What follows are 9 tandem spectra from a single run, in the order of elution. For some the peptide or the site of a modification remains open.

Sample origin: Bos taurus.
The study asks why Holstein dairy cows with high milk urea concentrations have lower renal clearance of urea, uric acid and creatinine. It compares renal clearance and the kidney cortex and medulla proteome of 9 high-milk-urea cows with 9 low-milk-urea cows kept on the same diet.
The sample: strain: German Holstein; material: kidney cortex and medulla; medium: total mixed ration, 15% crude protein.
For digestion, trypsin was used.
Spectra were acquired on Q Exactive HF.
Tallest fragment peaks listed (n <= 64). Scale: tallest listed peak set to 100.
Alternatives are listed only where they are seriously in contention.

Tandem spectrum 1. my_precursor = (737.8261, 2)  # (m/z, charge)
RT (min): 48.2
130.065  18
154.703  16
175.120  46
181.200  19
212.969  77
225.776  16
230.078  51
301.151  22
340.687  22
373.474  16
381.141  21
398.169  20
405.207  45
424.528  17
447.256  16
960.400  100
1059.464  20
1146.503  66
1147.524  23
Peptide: GGDVSVC[Trioxidation]EWYRR
Assignment confidence: tentative, 40%
Competing matches: anything else - tentative, 60%
Assigned peaks:
130.065  18 <?>
154.703  16 <?>
175.120  46 <y1>
181.200  19 <?>
212.969  77 <?>
225.776  16 <?>
230.078  51 <b3>
301.151  22 <?>
340.687  22 <?>
373.474  16 <?>
381.141  21 <?>
398.169  20 <b5-H2O>
405.207  45 <?>
424.528  17 <?>
447.256  16 <?>
960.400  100 <y6>
1059.464  20 <y7>
1146.503  66 <y8>
1147.524  23 <?>

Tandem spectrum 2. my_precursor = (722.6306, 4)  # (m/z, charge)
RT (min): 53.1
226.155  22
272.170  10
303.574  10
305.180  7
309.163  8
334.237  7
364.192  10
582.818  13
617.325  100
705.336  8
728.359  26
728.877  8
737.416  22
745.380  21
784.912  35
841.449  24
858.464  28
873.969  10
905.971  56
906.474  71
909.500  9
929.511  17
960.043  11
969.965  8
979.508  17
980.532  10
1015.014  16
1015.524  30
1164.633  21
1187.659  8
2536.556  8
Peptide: PKPINVRVTTM[Oxidation]DAELEFAIQPNTTGK picked at isotope +1
Assignment confidence: good, 90%
Assigned peaks:
226.155  22 <b2>
272.170  10 <?>
303.574  10 <?>
305.180  7 <y3>
309.163  8 <y6^2+>
334.237  7 <?>
364.192  10 <y7-H2O^2+>
582.818  13 <?>
617.325  100 <y6>
705.336  8 <?>
728.359  26 <y7-NH3>
728.877  8 <?>
737.416  22 <?>
745.380  21 <y7>
784.912  35 <b14^2+>
841.449  24 <b15^2+>
858.464  28 <y8>
873.969  10 <?>
905.971  56 <b16^2+>
906.474  71 <b16^2+ isotope>
909.500  9 <?>
929.511  17 <y9>
960.043  11 <?>
969.965  8 <?>
979.508  17 <b17^2+>
980.532  10 <?>
1015.014  16 <b18^2+>
1015.524  30 <b18^2+ isotope>
1164.633  21 <?>
1187.659  8 <?>
2536.556  8 <?>

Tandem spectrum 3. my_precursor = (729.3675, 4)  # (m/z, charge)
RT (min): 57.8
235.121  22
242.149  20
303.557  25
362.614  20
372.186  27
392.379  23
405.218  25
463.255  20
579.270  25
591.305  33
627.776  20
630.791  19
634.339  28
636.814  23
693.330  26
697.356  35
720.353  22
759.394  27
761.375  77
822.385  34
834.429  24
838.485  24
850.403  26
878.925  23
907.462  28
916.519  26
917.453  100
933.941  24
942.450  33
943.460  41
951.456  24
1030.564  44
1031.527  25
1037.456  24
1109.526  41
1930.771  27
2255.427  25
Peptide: GLPHWPAYDQKEGYLQIGVNTQAAEK picked at isotope +1
Assignment confidence: tentative, 55%
Competing matches: anything else - tentative, 45%
Assigned peaks:
235.121  22 <?>
242.149  20 <?>
303.557  25 <?>
362.614  20 <?>
372.186  27 <y7-H2O^2+>
392.379  23 <?>
405.218  25 <b4>
463.255  20 <?>
579.270  25 <?>
591.305  33 <b5>
627.776  20 <?>
630.791  19 <?>
634.339  28 <?>
636.814  23 <?>
693.330  26 <?>
697.356  35 <?>
720.353  22 <?>
759.394  27 <b7>
761.375  77 <y7>
822.385  34 <?>
834.429  24 <?>
838.485  24 <?>
850.403  26 <?>
878.925  23 <?>
907.462  28 <?>
916.519  26 <?>
917.453  100 <y9>
933.941  24 <b16-NH3^2+>
942.450  33 <b16^2+>
943.460  41 <?>
951.456  24 <?>
1030.564  44 <y10>
1031.527  25 <?>
1037.456  24 <?>
1109.526  41 <?>
1930.771  27 <?>
2255.427  25 <?>

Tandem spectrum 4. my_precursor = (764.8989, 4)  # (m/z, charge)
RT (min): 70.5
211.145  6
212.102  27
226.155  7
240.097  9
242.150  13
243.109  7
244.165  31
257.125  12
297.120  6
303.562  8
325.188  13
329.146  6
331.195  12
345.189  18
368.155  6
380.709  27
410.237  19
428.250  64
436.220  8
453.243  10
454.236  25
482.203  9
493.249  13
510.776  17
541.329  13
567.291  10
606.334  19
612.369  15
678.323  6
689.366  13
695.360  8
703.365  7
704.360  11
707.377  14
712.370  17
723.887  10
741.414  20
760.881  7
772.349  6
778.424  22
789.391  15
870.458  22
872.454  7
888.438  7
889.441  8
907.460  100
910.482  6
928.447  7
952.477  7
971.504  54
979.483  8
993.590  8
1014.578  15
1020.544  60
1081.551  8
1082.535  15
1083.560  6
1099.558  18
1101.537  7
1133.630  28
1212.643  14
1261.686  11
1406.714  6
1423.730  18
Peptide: HGLANLTAELLQQGAN[Deamidated]PNLQTEEALPSPK picked at isotope +1
Assignment confidence: tentative, 50%
Competing matches: HGLANLTAELLQQGANPNLQTEEALPSPK picked at isotope +2 - speculative, 35%
A deamidated peptide is hard to tell from a heavier isotope of the unmodified one.
Assigned peaks (first sequence):
211.145  6 <internal-LP>
212.102  27 <internal-PN>
226.155  7 <y2-H2O>
240.097  9 <?>
242.150  13 <internal-LQ>
243.109  7 <?>
244.165  31 <y2>
257.125  12 <internal-QQ>
297.120  6 <?>
303.562  8 <?>
325.188  13 <internal-PNL>
329.146  6 <?>
331.195  12 <y3>
345.189  18 <b7-H2O^2+>
368.155  6 <?>
380.709  27 <b8-H2O^2+>
410.237  19 <y4-H2O>
428.250  64 <y4>
436.220  8 <?>
453.243  10 <internal-PNLQ>
454.236  25 <b9^2+>
482.203  9 <?>
493.249  13 <b5>
510.776  17 <b10^2+>
541.329  13 <y5>
567.291  10 <?>
606.334  19 <b6>
612.369  15 <y6>
678.323  6 <?>
689.366  13 <b7-H2O>
695.360  8 <?>
703.365  7 <y13-H2O^2+>
704.360  11 <?>
707.377  14 <b7>
712.370  17 <y13^2+>
723.887  10 <b14^2+>
741.414  20 <y7>
760.881  7 <y14-H2O^2+>
772.349  6 <?>
778.424  22 <b8>
789.391  15 <?>
870.458  22 <y8>
872.454  7 <?>
888.438  7 <?>
889.441  8 <b9-H2O>
907.460  100 <b9>
910.482  6 <?>
928.447  7 <?>
952.477  7 <?>
971.504  54 <y9>
979.483  8 <?>
993.590  8 <?>
1014.578  15 <?>
1020.544  60 <b10>
1081.551  8 <y10-H2O>
1082.535  15 <y10-NH3>
1083.560  6 <?>
1099.558  18 <y10>
1101.537  7 <?>
1133.630  28 <b11>
1212.643  14 <y11>
1261.686  11 <b12>
1406.714  6 <b27^2+>
1423.730  18 <y13>

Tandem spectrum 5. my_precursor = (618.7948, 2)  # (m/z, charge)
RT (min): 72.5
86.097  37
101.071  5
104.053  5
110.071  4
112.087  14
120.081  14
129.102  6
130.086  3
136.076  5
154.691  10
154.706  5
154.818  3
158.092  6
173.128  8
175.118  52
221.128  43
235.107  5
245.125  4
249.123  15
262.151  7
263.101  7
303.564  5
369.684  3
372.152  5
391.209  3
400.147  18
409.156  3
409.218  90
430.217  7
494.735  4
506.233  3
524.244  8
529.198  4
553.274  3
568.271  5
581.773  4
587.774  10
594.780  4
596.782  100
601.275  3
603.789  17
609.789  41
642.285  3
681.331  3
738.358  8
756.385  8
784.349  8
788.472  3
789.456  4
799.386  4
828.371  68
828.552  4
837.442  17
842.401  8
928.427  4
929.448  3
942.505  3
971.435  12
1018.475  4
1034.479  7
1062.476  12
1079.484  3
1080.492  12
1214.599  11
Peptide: TFESLLDFSR plus a sodium ion in place of a proton (+21.982 Da), site not determined
Assignment confidence: good, 90%
Assigned peaks:
86.097  37 <imm(L/I)>
101.071  5 <?>
104.053  5 <?>
110.071  4 <?>
112.087  14 <imm(R-NH3)>
120.081  14 <imm(F)>
129.102  6 <?>
130.086  3 <?>
136.076  5 <?>
154.691  10 <?>
154.706  5 <?>
154.818  3 <?>
158.092  6 <y1-NH3>
173.128  8 <?>
175.118  52 <y1>
221.128  43 <a2>
235.107  5 <internal-FS>
245.125  4 <y2-NH3>
249.123  15 <b2>
262.151  7 <y2>
263.101  7 <internal-DF>
303.564  5 <?>
369.684  3 <?>
372.152  5 <a3>
391.209  3 <y3-H2O>
400.147  18 <b3>
409.156  3 <?>
409.218  90 <y3>
430.217  7 <?>
494.735  4 <y8^2+>
506.233  3 <y4-H2O>
524.244  8 <y4>
529.198  4 <?>
553.274  3 <?>
568.271  5 <y9^2+>
581.773  4 <?>
587.774  10 <?>
594.780  4 <?>
596.782  100 <?>
601.275  3 <?>
603.789  17 <?>
609.789  41 <precursor-H2O^2+>
642.285  3 <?>
681.331  3 <?>
738.358  8 <?>
756.385  8 <?>
784.349  8 <?>
788.472  3 <?>
789.456  4 <?>
799.386  4 <?>
828.371  68 <b7>
828.552  4 <?>
837.442  17 <y7>
842.401  8 <?>
928.427  4 <?>
929.448  3 <?>
942.505  3 <?>
971.435  12 <y8-NH3>
1018.475  4 <?>
1034.479  7 <a9>
1062.476  12 <b9>
1079.484  3 <?>
1080.492  12 <?>
1214.599  11 <?>

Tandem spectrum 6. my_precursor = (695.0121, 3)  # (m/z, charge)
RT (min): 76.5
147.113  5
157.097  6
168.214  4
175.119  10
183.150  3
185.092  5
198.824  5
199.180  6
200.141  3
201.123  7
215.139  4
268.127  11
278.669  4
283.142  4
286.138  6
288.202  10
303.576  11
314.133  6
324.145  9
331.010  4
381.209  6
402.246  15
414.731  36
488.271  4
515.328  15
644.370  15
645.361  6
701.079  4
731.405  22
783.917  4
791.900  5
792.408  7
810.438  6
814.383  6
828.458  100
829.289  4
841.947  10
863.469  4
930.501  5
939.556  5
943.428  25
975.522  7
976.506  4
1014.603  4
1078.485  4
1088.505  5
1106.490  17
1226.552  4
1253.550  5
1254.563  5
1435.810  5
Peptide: WHFETLEYFPSEIGGLR picked at isotope +2
Assignment confidence: firm, 99%
Assigned peaks:
147.113  5 <?>
157.097  6 <internal-PS-CO>
168.214  4 <?>
175.119  10 <y1>
183.150  3 <?>
185.092  5 <internal-PS>
198.824  5 <?>
199.180  6 <?>
200.141  3 <?>
201.123  7 <?>
215.139  4 <internal-TL>
268.127  11 <?>
278.669  4 <?>
283.142  4 <?>
286.138  6 <?>
288.202  10 <y2>
303.576  11 <?>
314.133  6 <internal-PSE>
324.145  9 <b2>
331.010  4 <?>
381.209  6 <?>
402.246  15 <y4>
414.731  36 <y8^2+>
488.271  4 <y9^2+>
515.328  15 <y5>
644.370  15 <y6>
645.361  6 <?>
701.079  4 <?>
731.405  22 <y7>
783.917  4 <?>
791.900  5 <?>
792.408  7 <?>
810.438  6 <y8-H2O>
814.383  6 <b6>
828.458  100 <y8>
829.289  4 <?>
841.947  10 <?>
863.469  4 <?>
930.501  5 <?>
939.556  5 <?>
943.428  25 <b7>
975.522  7 <y9>
976.506  4 <?>
1014.603  4 <?>
1078.485  4 <?>
1088.505  5 <?>
1106.490  17 <b8>
1226.552  4 <?>
1253.550  5 <b9>
1254.563  5 <b9 isotope>
1435.810  5 <?>

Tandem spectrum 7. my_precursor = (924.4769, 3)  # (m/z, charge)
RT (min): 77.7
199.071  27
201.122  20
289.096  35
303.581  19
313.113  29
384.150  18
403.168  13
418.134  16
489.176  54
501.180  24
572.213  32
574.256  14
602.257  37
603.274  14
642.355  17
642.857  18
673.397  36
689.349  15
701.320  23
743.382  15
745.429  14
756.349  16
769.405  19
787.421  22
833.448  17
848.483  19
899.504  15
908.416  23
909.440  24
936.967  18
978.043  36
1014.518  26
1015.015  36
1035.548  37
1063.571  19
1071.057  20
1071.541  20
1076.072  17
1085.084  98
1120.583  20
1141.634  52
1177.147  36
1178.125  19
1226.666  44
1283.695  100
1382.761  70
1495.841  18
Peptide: GGC[Propionamide]EAIVDTGTSLIVGPVEEVRELQK picked at isotope +1
Assignment confidence: good, 90%
Assigned peaks:
199.071  27 <?>
201.122  20 <internal-SL>
289.096  35 <b3>
303.581  19 <?>
313.113  29 <?>
384.150  18 <?>
403.168  13 <?>
418.134  16 <b4>
489.176  54 <b5>
501.180  24 <?>
572.213  32 <?>
574.256  14 <?>
602.257  37 <b6>
603.274  14 <?>
642.355  17 <y11^2+>
642.857  18 <y11^2+ isotope>
673.397  36 <y5>
689.349  15 <?>
701.320  23 <b7>
743.382  15 <?>
745.429  14 <?>
756.349  16 <?>
769.405  19 <?>
787.421  22 <?>
833.448  17 <?>
848.483  19 <y15^2+>
899.504  15 <?>
908.416  23 <?>
909.440  24 <?>
936.967  18 <?>
978.043  36 <y18^2+>
1014.518  26 <?>
1015.015  36 <?>
1035.548  37 <y19^2+>
1063.571  19 <?>
1071.057  20 <?>
1071.541  20 <?>
1076.072  17 <y20-H2O^2+>
1085.084  98 <y20^2+>
1120.583  20 <?>
1141.634  52 <y21^2+>
1177.147  36 <y22^2+>
1178.125  19 <?>
1226.666  44 <y10>
1283.695  100 <y11>
1382.761  70 <y12>
1495.841  18 <y13>

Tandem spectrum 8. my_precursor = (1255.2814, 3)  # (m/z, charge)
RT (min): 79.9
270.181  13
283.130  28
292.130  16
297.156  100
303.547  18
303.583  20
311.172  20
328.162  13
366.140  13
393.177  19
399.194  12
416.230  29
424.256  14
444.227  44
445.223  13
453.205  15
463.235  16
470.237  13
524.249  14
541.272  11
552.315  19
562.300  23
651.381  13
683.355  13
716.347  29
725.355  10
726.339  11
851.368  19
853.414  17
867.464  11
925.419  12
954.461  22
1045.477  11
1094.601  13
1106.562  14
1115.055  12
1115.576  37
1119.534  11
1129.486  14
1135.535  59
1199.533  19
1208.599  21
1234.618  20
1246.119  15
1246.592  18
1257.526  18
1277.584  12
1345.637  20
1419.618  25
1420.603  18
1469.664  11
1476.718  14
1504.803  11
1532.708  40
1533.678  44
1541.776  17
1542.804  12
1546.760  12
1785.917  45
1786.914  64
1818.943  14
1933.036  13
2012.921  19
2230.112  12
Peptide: NAAAAAAM[Oxidation]YGGYAGYIPQAFPAAAIQVPIHDVYQTY picked at isotope +3
Assignment confidence: tentative, 50%
Competing matches: NAAAAAAM[Oxidation]YGGYAGYIPQAFPAAAIQ[Deamidated]VPIHDVYQTY picked at isotope +2 - speculative, 25%; NAAAAAAM[Oxidation]YGGYAGYIPQ[Deamidated]AFPAAAIQVPIHDVYQTY picked at isotope +2 - speculative, 10%
A deamidated peptide is hard to tell from a heavier isotope of the unmodified one.
Assigned peaks (first sequence):
270.181  13 <?>
283.130  28 <y2>
292.130  16 <internal-GYA>
297.156  100 <internal-PQA>
303.547  18 <?>
303.583  20 <?>
311.172  20 <internal-PAAA>
328.162  13 <b4>
366.140  13 <?>
393.177  19 <y3-H2O>
399.194  12 <b5>
416.230  29 <?>
424.256  14 <internal-PAAAI>
444.227  44 <internal-PQAF>
445.223  13 <?>
453.205  15 <b6-NH3>
463.235  16 <?>
470.237  13 <b6>
524.249  14 <b7-NH3>
541.272  11 <b7>
552.315  19 <internal-PAAAIQ>
562.300  23 <internal-PIHDV>
651.381  13 <?>
683.355  13 <?>
716.347  29 <?>
725.355  10 <?>
726.339  11 <?>
851.368  19 <b9>
853.414  17 <?>
867.464  11 <?>
925.419  12 <y7>
954.461  22 <?>
1045.477  11 <?>
1094.601  13 <?>
1106.562  14 <y20-NH3^2+>
1115.055  12 <y20^2+>
1115.576  37 <?>
1119.534  11 <?>
1129.486  14 <?>
1135.535  59 <y9>
1199.533  19 <b13>
1208.599  21 <?>
1234.618  20 <y10>
1246.119  15 <?>
1246.592  18 <?>
1257.526  18 <?>
1277.584  12 <?>
1345.637  20 <y11-NH3>
1419.618  25 <b15>
1420.603  18 <?>
1469.664  11 <?>
1476.718  14 <?>
1504.803  11 <?>
1532.708  40 <b16>
1533.678  44 <?>
1541.776  17 <?>
1542.804  12 <?>
1546.760  12 <y13>
1785.917  45 <y16>
1786.914  64 <y16 isotope>
1818.943  14 <?>
1933.036  13 <?>
2012.921  19 <?>
2230.112  12 <?>

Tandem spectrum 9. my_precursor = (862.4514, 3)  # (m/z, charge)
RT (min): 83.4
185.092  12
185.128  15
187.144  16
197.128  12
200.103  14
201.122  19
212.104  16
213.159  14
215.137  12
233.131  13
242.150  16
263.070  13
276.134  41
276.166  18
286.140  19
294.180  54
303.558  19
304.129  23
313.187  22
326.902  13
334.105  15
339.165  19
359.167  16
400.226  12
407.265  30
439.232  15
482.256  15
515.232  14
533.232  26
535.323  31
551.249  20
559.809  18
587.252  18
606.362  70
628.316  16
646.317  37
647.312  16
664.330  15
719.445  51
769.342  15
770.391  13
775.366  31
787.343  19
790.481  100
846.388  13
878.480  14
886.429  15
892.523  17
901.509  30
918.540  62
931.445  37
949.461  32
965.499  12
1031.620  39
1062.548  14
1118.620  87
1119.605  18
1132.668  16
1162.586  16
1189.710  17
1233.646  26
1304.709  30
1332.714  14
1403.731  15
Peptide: SSFQTIEGVIAM[Oxidation]DGTLQALAQIFK picked at isotope +1
Assignment confidence: firm, 99%
Assigned peaks:
185.092  12 <?>
185.128  15 <internal-IA>
187.144  16 <internal-TI-CO>
197.128  12 <internal-TI-H2O>
200.103  14 <internal-QA>
201.122  19 <?>
212.104  16 <?>
213.159  14 <internal-VI>
215.137  12 <internal-TI>
233.131  13 <?>
242.150  16 <internal-LQ>
263.070  13 <internal-M[Oxidation]D>
276.134  41 <internal-FQ>
276.166  18 <?>
286.140  19 <internal-EGV>
294.180  54 <y2>
303.558  19 <?>
304.129  23 <b3-H2O>
313.187  22 <internal-LQA>
326.902  13 <?>
334.105  15 <internal-AM[Oxidation]D>
339.165  19 <?>
359.167  16 <?>
400.226  12 <?>
407.265  30 <y3>
439.232  15 <?>
482.256  15 <?>
515.232  14 <?>
533.232  26 <b5-H2O>
535.323  31 <y4>
551.249  20 <b5>
559.809  18 <?>
587.252  18 <?>
606.362  70 <y5>
628.316  16 <?>
646.317  37 <b6-H2O>
647.312  16 <?>
664.330  15 <b6>
719.445  51 <y6>
769.342  15 <?>
770.391  13 <?>
775.366  31 <b7-H2O>
787.343  19 <?>
790.481  100 <y7>
846.388  13 <?>
878.480  14 <?>
886.429  15 <?>
892.523  17 <?>
901.509  30 <y8-NH3>
918.540  62 <y8>
931.445  37 <b9-H2O>
949.461  32 <b9>
965.499  12 <?>
1031.620  39 <y9>
1062.548  14 <b10>
1118.620  87 <?>
1119.605  18 <?>
1132.668  16 <y10>
1162.586  16 <?>
1189.710  17 <?>
1233.646  26 <?>
1304.709  30 <y12>
1332.714  14 <?>
1403.731  15 <?>